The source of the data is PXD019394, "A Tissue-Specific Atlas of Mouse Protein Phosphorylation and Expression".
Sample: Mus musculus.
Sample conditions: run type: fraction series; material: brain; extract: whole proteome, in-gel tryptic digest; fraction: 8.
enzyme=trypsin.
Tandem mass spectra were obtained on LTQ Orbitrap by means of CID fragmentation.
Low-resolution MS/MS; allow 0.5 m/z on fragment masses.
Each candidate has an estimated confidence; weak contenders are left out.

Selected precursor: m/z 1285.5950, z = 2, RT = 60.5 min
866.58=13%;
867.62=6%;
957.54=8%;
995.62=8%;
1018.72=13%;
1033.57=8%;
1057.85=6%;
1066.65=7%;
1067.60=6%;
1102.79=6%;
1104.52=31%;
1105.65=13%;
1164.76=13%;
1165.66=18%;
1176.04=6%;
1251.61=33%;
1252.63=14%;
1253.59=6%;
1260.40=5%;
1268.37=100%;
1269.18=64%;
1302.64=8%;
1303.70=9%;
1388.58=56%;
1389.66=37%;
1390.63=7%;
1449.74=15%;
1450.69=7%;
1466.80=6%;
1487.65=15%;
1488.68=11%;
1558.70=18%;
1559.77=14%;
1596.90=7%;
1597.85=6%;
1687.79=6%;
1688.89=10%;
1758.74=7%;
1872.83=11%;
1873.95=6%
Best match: QLNTIQNAEAVHFFC[Carbamidomethyl]NYEESR (99%)
Formula: C111H164N32O37S
Precursor mass error: +3.8 ppm
Share of listed intensity explained: 61%
Backbone bonds with an ion: 9 of 20
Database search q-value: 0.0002
Species: Mus musculus
Precursor neutral mass: 2569.175 Da
Residues whose order the peaks leave open: Q1-Q6, C15-R21
Fragment matches: {"866.58": "b_8-NH3", "867.62": "b_8-NH3 isotope", "957.54": "y_7", "995.62": "b_9-NH3", "1066.65": "b_10-NH3", "1104.52": "y_8", "1105.65": "y_8 isotope", "1164.76": "b_11-H2O or y_19++", "1165.66": "b_11-NH3", "1251.61": "y_9", "1252.63": "y_9 isotope", "1302.64": "b_12-NH3", "1388.58": "y_10", "1389.66": "y_10 isotope", "1449.74": "b_13-NH3", "1450.69": "b_13-NH3 isotope", "1466.80": "b_13", "1487.65": "y_11", "1488.68": "y_11 isotope", "1558.70": "y_12", "1559.77": "y_12 isotope", "1596.90": "b_14-NH3", "1597.85": "b_14-NH3 isotope", "1687.79": "y_13", "1758.74": "y_14", "1872.83": "y_15", "1873.95": "y_15 isotope"}